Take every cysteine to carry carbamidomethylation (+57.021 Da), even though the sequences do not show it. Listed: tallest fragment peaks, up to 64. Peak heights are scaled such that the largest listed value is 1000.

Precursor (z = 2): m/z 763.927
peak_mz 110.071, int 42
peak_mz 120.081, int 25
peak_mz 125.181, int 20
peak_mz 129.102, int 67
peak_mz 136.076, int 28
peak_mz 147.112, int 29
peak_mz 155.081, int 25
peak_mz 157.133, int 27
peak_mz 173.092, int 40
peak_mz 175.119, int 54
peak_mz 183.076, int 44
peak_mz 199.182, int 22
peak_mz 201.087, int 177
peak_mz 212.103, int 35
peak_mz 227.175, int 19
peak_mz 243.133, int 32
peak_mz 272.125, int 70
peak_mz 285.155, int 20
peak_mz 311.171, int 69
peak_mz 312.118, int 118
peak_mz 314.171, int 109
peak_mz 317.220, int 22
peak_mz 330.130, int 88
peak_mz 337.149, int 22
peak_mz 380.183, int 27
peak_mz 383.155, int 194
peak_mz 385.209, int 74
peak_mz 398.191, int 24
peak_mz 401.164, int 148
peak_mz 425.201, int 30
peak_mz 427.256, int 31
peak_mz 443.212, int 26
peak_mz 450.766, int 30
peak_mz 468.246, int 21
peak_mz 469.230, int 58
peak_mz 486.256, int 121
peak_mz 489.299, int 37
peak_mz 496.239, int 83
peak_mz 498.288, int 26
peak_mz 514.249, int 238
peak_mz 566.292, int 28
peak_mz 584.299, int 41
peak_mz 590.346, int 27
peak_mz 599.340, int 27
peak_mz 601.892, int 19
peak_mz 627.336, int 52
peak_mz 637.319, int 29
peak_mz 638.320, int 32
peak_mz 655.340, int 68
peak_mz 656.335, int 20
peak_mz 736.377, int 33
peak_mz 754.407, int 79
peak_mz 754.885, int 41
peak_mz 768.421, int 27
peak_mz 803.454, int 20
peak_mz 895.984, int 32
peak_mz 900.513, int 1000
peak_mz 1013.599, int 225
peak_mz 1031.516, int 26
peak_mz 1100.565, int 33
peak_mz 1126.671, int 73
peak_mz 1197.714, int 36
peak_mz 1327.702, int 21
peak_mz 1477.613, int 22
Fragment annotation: 147.112 is y1+, 317.220 is y3+, 489.299 is y5+, 590.346 is y6+, 803.454 is y8+, 900.513 is y9+, 450.766 is y9++, 1013.599 is y10+, 1126.671 is y11+, 1197.714 is y12+, 201.087 is b2+, 330.130 is b3+, 401.164 is b4+, 514.249 is b5+, 627.336 is b6+, 129.102 is y1-H2O+, 498.288 is y10-H2O++, 183.076 is b2-H2O+, 312.118 is b3-H2O+, 383.155 is b4-H2O+, 496.239 is b5-H2O+, 173.092 is a2+, 486.256 is a5+, 599.340 is a6+, 212.103 is int PN, 227.175 is int LI, 272.125 is int AEA, 311.171 is int PNV, 314.171 is int EAL, 385.209 is int AEAL, 427.256 is int EALI, 584.299 is int PNVTTA
Best candidate: EAEALIPNVTTAAVK, 0.99
Chemical formula: C67H115N17O23
Monoisotopic mass: 1525.8352 Da
Share of listed intensity explained: 77%
Bond coverage: 10 of 14

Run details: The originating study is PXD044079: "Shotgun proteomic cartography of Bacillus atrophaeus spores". Organism(s): Bacillus atrophaeus ATCC 9372. Experimental condition: strain: ATCC 9372; material: spores; extract: SDS-PAGE single band, trypsin digest. Digestion: trypsin. Instrument used: Q Exactive HF.